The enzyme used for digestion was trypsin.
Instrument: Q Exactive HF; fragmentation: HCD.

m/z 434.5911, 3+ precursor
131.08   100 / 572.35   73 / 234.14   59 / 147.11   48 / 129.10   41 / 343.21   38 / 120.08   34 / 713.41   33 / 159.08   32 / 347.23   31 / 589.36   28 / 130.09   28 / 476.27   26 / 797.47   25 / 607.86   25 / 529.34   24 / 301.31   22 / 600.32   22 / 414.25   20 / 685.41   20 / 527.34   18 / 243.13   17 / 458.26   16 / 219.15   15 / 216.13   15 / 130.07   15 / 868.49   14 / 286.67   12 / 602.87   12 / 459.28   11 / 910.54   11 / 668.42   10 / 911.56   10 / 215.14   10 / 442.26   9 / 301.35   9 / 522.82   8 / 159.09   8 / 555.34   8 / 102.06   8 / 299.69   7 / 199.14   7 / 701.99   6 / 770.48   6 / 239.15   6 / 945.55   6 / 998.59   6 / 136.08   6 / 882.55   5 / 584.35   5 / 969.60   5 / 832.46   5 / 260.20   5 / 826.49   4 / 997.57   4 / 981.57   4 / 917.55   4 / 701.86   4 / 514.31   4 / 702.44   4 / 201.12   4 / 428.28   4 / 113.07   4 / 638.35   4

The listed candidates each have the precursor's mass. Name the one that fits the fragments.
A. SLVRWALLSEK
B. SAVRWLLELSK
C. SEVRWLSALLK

Candidate B: SAVRWLLELSK.

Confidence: high, 99%
Assigned peaks: 131.08 (a2), 572.35 (y9^2), 234.14 (y2), 147.11 (y1), 129.10 (y1-H2O), 343.21 (y6-NH3^2), 713.41 (b6), 159.08 (b2), 347.23 (y3), 589.36 (y5), 130.09 (y1-NH3), 476.27 (y4), 607.86 (y10^2), 600.32 (b5), 414.25 (b4), 685.41 (y6-NH3), 243.13 (int(LE)), 458.26 (y4-H2O), 216.13 (y2-H2O), 286.67 (y5-NH3^2), 215.14 (int(LE-CO)), 442.26 (int(VRW)), 522.82 (y8^2), 159.09 (imm(W)), 555.34 (int(VRWL)), 102.06 (imm(E)), 826.49 (b7), 514.31 (y8-NH3^2), 702.44 (y6), 201.12 (int(LS))